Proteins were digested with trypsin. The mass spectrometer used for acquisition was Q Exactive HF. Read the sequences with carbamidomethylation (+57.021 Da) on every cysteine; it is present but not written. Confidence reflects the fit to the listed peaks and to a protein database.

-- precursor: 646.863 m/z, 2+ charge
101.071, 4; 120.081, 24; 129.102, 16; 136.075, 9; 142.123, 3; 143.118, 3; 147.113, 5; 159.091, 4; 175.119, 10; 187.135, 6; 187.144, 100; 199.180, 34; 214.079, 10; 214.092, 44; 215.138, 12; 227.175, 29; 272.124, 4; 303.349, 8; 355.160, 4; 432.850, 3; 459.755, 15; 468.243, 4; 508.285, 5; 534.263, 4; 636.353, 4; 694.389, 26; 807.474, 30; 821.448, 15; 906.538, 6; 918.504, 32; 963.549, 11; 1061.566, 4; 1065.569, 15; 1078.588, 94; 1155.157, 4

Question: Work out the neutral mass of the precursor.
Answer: Mass (neutral) 1291.711 Da, computed as (m/z − 1.00728) × 2.

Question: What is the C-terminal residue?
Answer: Arginine [R].

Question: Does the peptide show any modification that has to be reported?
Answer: None to report.

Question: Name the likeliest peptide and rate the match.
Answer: TIDGVISVFVSR, secure, 99%

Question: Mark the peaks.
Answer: y1+ at 175.12 | y4+ at 508.29 | y6+ at 694.39 | y7+ at 807.47 | y8+ at 906.54 | y9+ at 963.55 | y10+ at 1078.59 | b2+ at 215.14 | y10-NH3+ at 1061.57 | b5-H2O+ at 468.24 | a2+ at 187.14 | int DGV at 272.12 | imm(F) at 120.08